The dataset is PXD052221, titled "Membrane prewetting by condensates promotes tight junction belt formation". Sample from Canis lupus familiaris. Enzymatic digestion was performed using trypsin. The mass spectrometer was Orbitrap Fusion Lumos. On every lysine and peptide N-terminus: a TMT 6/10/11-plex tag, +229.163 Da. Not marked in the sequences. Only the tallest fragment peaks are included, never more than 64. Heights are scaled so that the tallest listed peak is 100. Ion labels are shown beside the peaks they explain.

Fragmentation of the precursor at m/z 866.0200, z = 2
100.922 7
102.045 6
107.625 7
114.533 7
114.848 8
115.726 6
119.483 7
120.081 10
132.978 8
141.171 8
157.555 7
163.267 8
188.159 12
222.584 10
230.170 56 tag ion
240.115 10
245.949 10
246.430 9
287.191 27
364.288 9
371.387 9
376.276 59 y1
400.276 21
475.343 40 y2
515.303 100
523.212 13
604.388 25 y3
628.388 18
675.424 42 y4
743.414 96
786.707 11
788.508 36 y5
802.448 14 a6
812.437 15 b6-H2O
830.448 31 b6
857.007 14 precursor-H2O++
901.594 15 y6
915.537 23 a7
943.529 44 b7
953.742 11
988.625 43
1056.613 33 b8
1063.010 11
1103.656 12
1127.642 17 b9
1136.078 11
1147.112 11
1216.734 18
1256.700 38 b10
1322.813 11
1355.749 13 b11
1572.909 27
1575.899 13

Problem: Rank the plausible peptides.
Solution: SLDLDGIIAEVK [very strong, 98%]

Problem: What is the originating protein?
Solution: Keratin, type II cytoskeletal 8 (KRT8, A0A8C0TLW9), residues 261 to 272; the same sequence is also encoded elsewhere (other genes: 1).

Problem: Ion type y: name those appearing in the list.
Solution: y1, y2, y3, y4, y5 and y6.

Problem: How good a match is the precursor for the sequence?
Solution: Calculated m/z: 866.0188; error: +1.3 ppm.